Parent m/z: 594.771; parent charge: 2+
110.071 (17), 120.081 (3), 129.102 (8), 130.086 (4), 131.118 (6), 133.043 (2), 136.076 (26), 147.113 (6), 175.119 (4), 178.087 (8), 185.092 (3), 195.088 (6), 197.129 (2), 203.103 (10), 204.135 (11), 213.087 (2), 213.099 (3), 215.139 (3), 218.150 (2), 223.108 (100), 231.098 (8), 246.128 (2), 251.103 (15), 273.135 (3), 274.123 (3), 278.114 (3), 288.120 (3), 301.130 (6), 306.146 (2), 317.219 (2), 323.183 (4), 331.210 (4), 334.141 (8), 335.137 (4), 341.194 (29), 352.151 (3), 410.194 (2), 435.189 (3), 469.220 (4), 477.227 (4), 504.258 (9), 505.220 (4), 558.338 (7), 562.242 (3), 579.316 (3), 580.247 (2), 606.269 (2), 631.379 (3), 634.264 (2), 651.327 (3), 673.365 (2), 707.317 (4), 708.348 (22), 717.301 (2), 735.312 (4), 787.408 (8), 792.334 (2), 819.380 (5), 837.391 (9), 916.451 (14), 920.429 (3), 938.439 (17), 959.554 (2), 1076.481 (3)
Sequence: SYTEGFYHGK [0.99]
Mods: none
Explained intensity: 73%
Bonds covered: 8 of 9
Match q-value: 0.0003
Protein match: Peptidase, U32 family (yegQ, D5RCV1)
Order not fixed by the main ion series: S1-Y2
Interpreted peaks:
| m/z | ion |
|---|---|
| 110.071 | H immonium |
| 120.081 | F immonium |
| 129.102 | y1-H2O |
| 130.086 | y1-NH3 |
| 136.076 | Y immonium |
| 147.113 | y1 |
| 195.088 | internal HG |
| 203.103 | internal TE-CO |
| 204.135 | y2 |
| 213.087 | internal TE-H2O |
| 223.108 | a2 |
| 231.098 | internal TE |
| 251.103 | b2 |
| 273.135 | internal YH-CO |
| 288.120 | internal TEG |
| 301.130 | internal YH |
| 323.183 | y3-H2O |
| 334.141 | b3-H2O |
| 341.194 | y3 |
| 352.151 | b3 |
| 410.194 | y7-H2O^2 |
| 435.189 | internal TEGF |
| 504.258 | y4 |
| 505.220 | internal GFYH |
| 651.327 | y5 |
| 708.348 | y6 |
| 819.380 | y7-H2O |
| 837.391 | y7 |
| 920.429 | y8-H2O |
| 938.439 | y8 |
Likely interfering peptide: LC(cam)ENDNLGVR/2 at m/z 595.29, with y1 175.119, b2 274.123, y3 331.210, y5 558.338, y6 673.365, y7 787.408, y8 916.451, y9 1076.481

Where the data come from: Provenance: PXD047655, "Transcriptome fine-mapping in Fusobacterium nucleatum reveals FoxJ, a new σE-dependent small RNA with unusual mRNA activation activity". The specimen is from Fusobacterium nucleatum subsp. nucleatum ATCC 23726. Recorded for this sample: strain: ATCC 23726; material: cells; genome: NZ_CP028109.1. The sample was digested using trypsin. Fragment spectra were generated by HCD and measured on Orbitrap Fusion.